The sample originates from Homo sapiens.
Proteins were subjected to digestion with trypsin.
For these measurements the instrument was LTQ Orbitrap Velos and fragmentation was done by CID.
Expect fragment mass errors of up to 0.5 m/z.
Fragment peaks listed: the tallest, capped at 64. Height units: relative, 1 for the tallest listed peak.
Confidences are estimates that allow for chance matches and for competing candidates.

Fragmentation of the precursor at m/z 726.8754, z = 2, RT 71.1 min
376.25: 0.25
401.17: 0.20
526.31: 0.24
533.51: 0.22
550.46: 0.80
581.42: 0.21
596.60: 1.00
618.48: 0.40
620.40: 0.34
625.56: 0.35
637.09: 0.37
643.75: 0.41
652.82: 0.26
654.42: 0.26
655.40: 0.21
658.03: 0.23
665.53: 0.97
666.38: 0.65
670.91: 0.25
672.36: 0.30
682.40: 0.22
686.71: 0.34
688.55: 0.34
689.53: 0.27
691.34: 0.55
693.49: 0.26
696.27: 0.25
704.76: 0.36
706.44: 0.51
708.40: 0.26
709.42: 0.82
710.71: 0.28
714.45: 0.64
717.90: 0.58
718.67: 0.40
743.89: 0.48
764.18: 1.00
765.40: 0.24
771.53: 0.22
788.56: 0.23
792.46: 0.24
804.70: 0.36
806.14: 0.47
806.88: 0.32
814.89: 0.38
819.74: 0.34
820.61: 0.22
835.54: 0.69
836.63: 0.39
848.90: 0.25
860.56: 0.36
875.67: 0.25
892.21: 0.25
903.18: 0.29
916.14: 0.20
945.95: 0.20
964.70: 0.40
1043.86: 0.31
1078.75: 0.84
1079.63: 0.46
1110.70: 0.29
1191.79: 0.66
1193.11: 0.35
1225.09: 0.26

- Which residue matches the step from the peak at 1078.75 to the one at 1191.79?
  The distance between the peaks is 113.04, which fits the residue mass of leucine or isoleucine (L/I), 113.08.

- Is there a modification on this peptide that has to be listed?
  No.

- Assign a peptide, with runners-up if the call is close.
  NFLNEAVDYVIR (confident)

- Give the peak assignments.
  533.51 = y(4)-NH3, 550.46 = y(4), 596.60 = y(10)^2, 618.48 = b(5), 665.53 = y(5), 717.90 = p-H2O^2, 771.53 = b(7)-NH3, 788.56 = b(7), 835.54 = y(7), 836.63 = y(7) iso1, 964.70 = y(8), 1078.75 = y(9), 1079.63 = y(9) iso1, 1191.79 = y(10)

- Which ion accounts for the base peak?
  m/z 596.60 is y(10)^2: the last 10 residues (LNEAVDYVIR), charge 2+.

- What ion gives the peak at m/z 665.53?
  Ion y(5) is the peak at m/z 665.53: the last 5 residues (DYVIR), charge 1+.

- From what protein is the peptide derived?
  E3 ubiquitin-protein ligase TTC3 (TTC3, P53804), residues 864 to 875.

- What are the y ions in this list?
  y4, y5, y7, y8, y9 and y10.